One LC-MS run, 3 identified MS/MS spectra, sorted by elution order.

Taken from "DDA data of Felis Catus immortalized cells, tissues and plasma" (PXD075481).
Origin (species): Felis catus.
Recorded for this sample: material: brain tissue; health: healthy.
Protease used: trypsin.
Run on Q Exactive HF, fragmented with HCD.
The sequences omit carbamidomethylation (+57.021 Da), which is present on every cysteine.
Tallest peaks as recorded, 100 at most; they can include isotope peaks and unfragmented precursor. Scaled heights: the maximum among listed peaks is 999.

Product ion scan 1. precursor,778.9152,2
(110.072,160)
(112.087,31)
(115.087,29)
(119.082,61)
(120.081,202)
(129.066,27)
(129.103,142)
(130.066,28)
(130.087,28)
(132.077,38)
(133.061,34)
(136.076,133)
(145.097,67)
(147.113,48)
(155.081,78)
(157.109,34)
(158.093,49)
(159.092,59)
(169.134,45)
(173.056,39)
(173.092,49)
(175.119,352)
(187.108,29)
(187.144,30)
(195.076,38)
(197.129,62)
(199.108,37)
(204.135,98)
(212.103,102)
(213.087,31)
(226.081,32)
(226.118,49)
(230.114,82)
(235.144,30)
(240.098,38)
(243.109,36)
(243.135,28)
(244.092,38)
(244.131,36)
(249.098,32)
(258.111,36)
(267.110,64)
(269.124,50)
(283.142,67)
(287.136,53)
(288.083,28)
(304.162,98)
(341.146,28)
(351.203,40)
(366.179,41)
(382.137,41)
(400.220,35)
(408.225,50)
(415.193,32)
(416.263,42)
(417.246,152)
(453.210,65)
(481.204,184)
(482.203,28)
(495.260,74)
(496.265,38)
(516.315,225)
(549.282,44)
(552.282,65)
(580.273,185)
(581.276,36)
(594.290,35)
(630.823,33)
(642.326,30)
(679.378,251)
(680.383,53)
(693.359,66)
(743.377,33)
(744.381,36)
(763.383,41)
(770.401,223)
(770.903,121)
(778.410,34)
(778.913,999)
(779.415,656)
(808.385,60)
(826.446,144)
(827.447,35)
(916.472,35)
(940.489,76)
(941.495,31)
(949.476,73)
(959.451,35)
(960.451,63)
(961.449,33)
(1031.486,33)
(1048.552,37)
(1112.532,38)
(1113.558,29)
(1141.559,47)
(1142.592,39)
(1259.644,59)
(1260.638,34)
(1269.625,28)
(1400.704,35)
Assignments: 175.119 = y1 | 416.263 = y3 | 916.472 = y7 | 1400.704 = y11 | 415.193 = b3 | 826.446 = b7 | 1141.559 = b9 | 1269.625 = b10 | 157.109 = y1-H2O | 158.093 = y1-NH3 | 269.124 = b2-NH3 | 770.401 = prec-NH3²⁺ | 778.913 = prec²⁺ | 112.087 = imm(R-NH3) | 159.092 = imm(W) | 770.903 = prec-NH3²⁺ M+1 | 779.415 = prec²⁺ M+1 | 827.447 = b7 M+1
Match: REELIANWEQIR
Confidence: 0.99
Cleavages seen: 7 of 11
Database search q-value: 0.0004
Source protein: Spectrin alpha, non-erythrocytic 1 (SPTAN1, A0ABI8AFI9)
Likely interfering peptide: VDEHVIDQGDDGDNFYVIER (3+), giving 304.162 = y2 | 417.246 = y3 | 481.204 = b4 | 516.315 = y4 | 580.273 = b5 | 679.378 = y5 | 693.359 = b6 | 808.385 = b7 | 940.489 = y7 | 1112.532 = y9

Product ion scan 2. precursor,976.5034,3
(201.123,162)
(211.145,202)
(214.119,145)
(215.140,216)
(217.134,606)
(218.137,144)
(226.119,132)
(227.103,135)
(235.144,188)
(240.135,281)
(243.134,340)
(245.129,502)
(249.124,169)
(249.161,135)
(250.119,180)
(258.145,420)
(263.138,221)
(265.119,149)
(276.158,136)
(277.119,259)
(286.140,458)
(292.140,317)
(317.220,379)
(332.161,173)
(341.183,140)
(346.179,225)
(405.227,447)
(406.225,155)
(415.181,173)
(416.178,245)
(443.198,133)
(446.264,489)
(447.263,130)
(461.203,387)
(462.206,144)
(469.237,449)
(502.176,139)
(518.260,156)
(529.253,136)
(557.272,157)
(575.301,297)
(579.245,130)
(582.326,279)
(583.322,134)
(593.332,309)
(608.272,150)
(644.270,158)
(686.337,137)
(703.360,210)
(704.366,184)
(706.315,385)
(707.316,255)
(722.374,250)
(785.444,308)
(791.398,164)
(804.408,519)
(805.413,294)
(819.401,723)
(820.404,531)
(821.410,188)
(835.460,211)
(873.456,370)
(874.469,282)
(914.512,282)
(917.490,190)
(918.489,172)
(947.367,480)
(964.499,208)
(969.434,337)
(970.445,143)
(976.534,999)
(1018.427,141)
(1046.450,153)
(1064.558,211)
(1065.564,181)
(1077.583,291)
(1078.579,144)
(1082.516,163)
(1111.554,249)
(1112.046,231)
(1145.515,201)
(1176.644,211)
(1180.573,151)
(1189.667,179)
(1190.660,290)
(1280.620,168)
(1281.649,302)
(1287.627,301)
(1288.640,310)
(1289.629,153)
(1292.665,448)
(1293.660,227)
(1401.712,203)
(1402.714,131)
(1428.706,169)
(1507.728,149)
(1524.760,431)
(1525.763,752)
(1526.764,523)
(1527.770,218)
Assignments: 317.220 = y3 | 446.264 = y4 | 593.332 = y5 | 722.374 = y6 | 835.460 = y7 | 964.499 = y8 | 1077.583 = y9 | 1176.644 = y10 | 1111.554 = y20²⁺ | 258.145 = b3 | 240.135 = b3-H2O | 341.183 = b4-H2O | 447.263 = y4 M+1 | 1078.579 = y9 M+1 | 1112.046 = y20²⁺ M+1
Match: GTVTYIAPPGNYDTSDVVLELEFEGIK
Confidence: 0.90
Cleavages seen: 10 of 26
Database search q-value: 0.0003
Source protein: V-type proton ATPase catalytic subunit A (ATP6V1A, A0ABI7XGE4)
Likely interfering peptide: DGIEPGHIPGTVNIPFTDFLTQEGLEK (3+), giving 276.158 = y2 | 286.140 = b3 | 415.181 = b4 | 703.360 = y6 | 706.315 = b7 | 804.408 = y7 | 819.401 = b8 | 917.490 = y8 | 1064.558 = y9 | 1524.760 = y13

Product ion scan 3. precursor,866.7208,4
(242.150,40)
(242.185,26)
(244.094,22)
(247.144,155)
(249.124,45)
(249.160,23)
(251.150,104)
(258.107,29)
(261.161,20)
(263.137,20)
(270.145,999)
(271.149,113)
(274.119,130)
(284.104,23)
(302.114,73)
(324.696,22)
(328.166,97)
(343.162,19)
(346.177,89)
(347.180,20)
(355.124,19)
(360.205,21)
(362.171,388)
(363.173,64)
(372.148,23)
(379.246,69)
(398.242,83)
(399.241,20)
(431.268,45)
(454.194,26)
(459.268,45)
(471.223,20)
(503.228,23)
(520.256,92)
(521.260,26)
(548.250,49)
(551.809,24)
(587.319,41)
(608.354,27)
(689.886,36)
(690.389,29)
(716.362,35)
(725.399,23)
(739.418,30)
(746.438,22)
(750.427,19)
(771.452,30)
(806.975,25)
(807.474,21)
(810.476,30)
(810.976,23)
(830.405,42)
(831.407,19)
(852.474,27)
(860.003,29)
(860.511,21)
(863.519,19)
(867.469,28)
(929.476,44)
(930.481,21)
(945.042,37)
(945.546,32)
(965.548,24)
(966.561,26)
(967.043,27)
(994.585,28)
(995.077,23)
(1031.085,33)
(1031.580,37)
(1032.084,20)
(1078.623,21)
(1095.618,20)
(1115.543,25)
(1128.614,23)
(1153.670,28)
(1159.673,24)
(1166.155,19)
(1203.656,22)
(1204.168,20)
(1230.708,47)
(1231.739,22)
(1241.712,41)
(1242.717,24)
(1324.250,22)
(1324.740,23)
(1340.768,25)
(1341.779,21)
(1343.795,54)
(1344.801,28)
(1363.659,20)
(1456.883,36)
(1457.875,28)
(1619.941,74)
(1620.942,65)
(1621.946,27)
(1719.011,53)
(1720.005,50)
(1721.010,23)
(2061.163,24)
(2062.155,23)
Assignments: 270.145 = y3 | 398.242 = y4 | 324.696 = y6²⁺ | 750.427 = y15²⁺ | 806.975 = y16²⁺ | 863.519 = y17²⁺ | 945.042 = y18²⁺ | 994.585 = y19²⁺ | 247.144 = b2 | 362.171 = b3 | 548.250 = b4 | 1340.768 = y13-NH3 | 520.256 = a4 | 242.150 = internal-LQ | 242.185 = internal-LK | 244.094 = internal-EN | 249.124 = internal-TF | 251.150 = internal-IH | 258.107 = internal-QE | 261.161 = internal-FL | 274.119 = internal-DW-CO | 302.114 = internal-DW | 328.166 = internal-PTF-H2O | 343.162 = internal-ENV | 346.177 = internal-PTF | 379.246 = internal-HLK | 471.223 = internal-QENV | 587.319 = internal-PTFLQ | 716.362 = internal-PTFLQE | 271.149 = y3 M+1 | 347.180 = internal-PTF M+1 | 363.173 = b3 M+1 | 399.241 = y4 M+1 | 521.260 = a4 M+1 | 807.474 = y16²⁺ M+1 | 945.546 = y18²⁺ M+1 | 1341.779 = y13-NH3 M+1
Match: FVDWPTFLQENVVYILAARPNSAAIHLKPPG
Confidence: 0.90
Cleavages seen: 11 of 30
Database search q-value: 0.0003
Source protein: KIAA1045 RING finger domain-containing protein (PHF24, A0ABI7XJB5)